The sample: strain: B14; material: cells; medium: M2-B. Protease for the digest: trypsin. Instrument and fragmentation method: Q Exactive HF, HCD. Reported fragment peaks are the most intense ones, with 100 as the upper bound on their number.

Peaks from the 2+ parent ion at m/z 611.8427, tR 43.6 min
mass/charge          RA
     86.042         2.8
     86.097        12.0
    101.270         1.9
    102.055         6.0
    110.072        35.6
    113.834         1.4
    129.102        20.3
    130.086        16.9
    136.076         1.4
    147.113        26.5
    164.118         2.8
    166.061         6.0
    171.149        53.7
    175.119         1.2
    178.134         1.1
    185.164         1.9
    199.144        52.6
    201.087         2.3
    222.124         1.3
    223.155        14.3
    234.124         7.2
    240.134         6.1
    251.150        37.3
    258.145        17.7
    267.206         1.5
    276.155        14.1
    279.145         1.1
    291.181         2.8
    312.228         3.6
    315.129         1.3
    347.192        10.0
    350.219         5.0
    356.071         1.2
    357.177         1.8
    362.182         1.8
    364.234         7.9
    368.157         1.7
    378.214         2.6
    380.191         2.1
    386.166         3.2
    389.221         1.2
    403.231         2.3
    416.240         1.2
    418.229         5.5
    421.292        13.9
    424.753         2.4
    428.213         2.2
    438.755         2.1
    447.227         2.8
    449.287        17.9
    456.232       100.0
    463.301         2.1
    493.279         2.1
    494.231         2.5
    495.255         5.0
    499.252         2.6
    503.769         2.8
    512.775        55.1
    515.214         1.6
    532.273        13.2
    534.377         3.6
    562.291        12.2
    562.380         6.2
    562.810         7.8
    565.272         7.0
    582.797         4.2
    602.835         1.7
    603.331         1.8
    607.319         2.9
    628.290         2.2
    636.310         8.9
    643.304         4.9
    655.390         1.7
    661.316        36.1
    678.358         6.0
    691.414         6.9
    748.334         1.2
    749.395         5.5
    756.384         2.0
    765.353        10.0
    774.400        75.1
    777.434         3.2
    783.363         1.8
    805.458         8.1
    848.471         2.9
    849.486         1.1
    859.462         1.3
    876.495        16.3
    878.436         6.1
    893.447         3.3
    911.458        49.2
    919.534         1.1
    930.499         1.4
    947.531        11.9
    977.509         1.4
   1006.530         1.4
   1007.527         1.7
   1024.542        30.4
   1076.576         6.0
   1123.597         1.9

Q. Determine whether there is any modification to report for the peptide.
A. No, there is none to report.

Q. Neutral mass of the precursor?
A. 1221.671 Da, found by subtracting 1.00728 from the m/z and multiplying the difference by 2.

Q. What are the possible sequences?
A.
- VVLHLENAAEK (prob. 99%)

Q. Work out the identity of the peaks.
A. immonium L/I (86.097), immonium E (102.055), immonium H (110.072), y_1-H2O (129.102), y_1-NH3 (130.086), y_1 (147.113), a_2 (171.149), b_2 (199.144), int. AE (201.087), int. LH-CO (223.155), int. LH (251.150), y_2-H2O (258.145), y_2 (276.155), b_3 (312.228), int. ENA (315.129), y_3 (347.192), int. VLH (350.219), int. LEN (357.177), int. HLE-H2O (362.182), int. LHL (364.234), int. HLE (380.191), int. ENAA (386.166), b_7 2+ (403.231), y_4 (418.229), a_4 (421.292), int. LENA (428.213), b_8 2+ (438.755), y_8-H2O 2+ (447.227), b_4 (449.287), y_8 2+ (456.232), int. VLHL (463.301), int. LHLE (493.279), y_9-H2O 2+ (503.769), y_9 2+ (512.775), y_5 (532.273), prec-H2O 2+ (602.835), prec-NH3 2+ (603.331), y_6-H2O (643.304), y_6 (661.316), b_6 (691.414), y_7-H2O (756.384), y_7 (774.400), b_7 (805.458), b_8-NH3 (859.462), b_8 (876.495), y_8-H2O (893.447), y_8 (911.458), a_9 (919.534), b_9-NH3 (930.499), b_9 (947.531), y_9-H2O (1006.530), y_9-H2O M+1 (1007.527), y_9 (1024.542), b_10 (1076.576)

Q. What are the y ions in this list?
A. y1, y2, y3, y4, y5, y6, y7, y8 and y9.

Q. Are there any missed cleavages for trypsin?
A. None were missed.

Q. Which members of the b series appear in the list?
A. b2, b3, b4, b6, b7, b8, b9 and b10.